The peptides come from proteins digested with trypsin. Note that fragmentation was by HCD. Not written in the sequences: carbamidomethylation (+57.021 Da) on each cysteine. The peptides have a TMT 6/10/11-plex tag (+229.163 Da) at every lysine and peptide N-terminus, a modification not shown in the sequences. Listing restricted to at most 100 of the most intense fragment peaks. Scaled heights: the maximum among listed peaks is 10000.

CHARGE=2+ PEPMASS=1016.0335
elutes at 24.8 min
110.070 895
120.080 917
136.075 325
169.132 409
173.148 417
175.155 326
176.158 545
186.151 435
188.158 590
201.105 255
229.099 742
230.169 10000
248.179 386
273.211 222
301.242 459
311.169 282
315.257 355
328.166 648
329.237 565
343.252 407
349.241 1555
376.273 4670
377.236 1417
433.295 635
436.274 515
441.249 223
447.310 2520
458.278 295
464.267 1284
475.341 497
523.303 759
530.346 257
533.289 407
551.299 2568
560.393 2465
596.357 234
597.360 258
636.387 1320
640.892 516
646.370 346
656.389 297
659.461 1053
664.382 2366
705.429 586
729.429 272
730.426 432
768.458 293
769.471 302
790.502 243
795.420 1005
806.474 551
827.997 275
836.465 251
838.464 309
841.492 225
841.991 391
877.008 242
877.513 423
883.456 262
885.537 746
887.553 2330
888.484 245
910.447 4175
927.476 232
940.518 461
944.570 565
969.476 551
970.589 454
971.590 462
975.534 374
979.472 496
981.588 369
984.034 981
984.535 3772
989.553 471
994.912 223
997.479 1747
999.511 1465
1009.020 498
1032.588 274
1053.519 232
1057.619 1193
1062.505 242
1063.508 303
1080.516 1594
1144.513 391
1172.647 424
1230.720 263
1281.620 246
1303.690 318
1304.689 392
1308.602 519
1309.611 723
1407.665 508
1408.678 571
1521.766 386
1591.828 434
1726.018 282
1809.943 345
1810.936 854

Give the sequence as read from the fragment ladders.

The uncharged mass of the precursor at m/z 1016.0335 (2+) is 2030.052 Da.

y series from the C-terminal end, starting value H2O + H+ (19.018):
y1 376.273: +357.255 = K(+229.16)
y2 447.310: +71.037 = A
y3 560.393: +113.083 = L/I
y4 659.461: +99.068 = V
y5 790.502: +131.041 = M
y6 887.553: +97.051 = P
Taking the last y ion from MH+ leaves 1143.51 = a gap, left open

Starting from a proton (1.007), the b series reads from the N-terminus:
b1 377.236: +376.229 = F with the terminal +229.16
b2 464.267: +87.031 = S
b3 551.299: +87.032 = S
b4 664.382: +113.083 = L/I
b5 795.420: +131.038 = M
b6 910.447: +115.027 = D
b7 997.479: +87.032 = S
b8 1144.513: +147.034 = M(+15.99)

The matching sequence is FSSLMDSM[Oxidation]PMVLAK, which has a calculated mass of 2030.066 Da. Note that the steps do not separate L from I.

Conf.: 99%
Explained peaks:
mz,ion
230.169,tag ion
376.273,y1+
910.447,b6+
551.299,b3+
447.310,y2+
560.393,y3+
664.382,b4+
887.553,y6+
997.479,b7+
1080.516,b8-CH4SO+
349.241,a1+
377.236,b1+
636.387,a4+
464.267,b2+
1057.619,y8-CH4SO+
659.461,y4+
795.420,b5+
984.034,parent-CH4SO++
120.080,imm. F
523.303,a3+
229.099,internal PM
1309.611,b10-CH4SO+ isotope
328.166,internal PMV
1308.602,b10-CH4SO+
436.274,a2+
979.472,b7-H2O+
971.590,y7-CH4SO+ isotope
970.589,y7-CH4SO+
1172.647,y9-CH4SO+
533.289,b3-H2O+
1304.689,y10-CH4SO+ isotope
1144.513,b8+
646.370,b4-H2O+
1303.690,y10-CH4SO+
201.105,internal PM-CO
790.502,y5+
441.249,internal PMVL